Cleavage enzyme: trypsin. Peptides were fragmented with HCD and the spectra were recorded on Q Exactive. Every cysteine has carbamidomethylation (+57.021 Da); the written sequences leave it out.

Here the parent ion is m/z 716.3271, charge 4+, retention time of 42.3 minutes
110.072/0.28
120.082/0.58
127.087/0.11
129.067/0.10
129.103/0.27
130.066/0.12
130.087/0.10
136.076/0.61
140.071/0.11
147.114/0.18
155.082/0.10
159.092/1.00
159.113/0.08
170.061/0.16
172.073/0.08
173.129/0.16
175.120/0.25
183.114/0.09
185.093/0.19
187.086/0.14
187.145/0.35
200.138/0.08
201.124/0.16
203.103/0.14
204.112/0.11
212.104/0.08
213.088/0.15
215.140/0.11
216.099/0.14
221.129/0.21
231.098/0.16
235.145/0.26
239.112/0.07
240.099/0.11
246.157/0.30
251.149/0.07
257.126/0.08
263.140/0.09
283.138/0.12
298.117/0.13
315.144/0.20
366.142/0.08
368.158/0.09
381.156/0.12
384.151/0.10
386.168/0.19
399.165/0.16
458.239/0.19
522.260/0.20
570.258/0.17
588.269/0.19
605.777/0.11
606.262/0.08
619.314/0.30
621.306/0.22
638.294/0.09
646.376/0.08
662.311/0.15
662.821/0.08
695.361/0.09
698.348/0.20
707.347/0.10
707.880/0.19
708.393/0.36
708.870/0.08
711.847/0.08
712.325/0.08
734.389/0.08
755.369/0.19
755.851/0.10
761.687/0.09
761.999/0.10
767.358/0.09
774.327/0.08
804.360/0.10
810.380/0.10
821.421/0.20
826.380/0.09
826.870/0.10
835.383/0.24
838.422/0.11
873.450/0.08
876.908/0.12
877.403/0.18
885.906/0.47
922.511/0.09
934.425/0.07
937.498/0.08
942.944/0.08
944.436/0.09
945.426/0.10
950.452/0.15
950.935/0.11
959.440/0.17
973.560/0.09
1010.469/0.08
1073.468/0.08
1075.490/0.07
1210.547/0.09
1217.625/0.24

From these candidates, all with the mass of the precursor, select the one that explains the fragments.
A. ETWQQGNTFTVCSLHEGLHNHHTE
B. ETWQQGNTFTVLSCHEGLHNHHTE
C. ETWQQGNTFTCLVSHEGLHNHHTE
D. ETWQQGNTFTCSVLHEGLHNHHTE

The answer is D, ETWQQGNTFTCSVLHEGLHNHHTE. Match counts for b and y ions: 12 for A, 11 for B, 12 for C and 14 for D.

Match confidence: 0.99
Ion assignments: imm. H = 110.072, imm. F = 120.082, imm. W = 159.092, a2 = 203.103, b2-H2O = 213.088, b2 = 231.098, y3-H2O = 368.158, y3 = 386.168, b3-H2O = 399.165, y10++ = 605.777, y11++ = 662.311, y12++ = 711.847, y13++ = 755.369, y6 = 774.327, b21+++ = 826.380, y14-NH3++ = 826.870, y14++ = 835.383, y15-H2O++ = 876.908, y15-NH3++ = 877.403, y15++ = 885.906, y8 = 944.436, b16-H2O++ = 950.935, y16++ = 959.440, y9 = 1073.468, y10 = 1210.547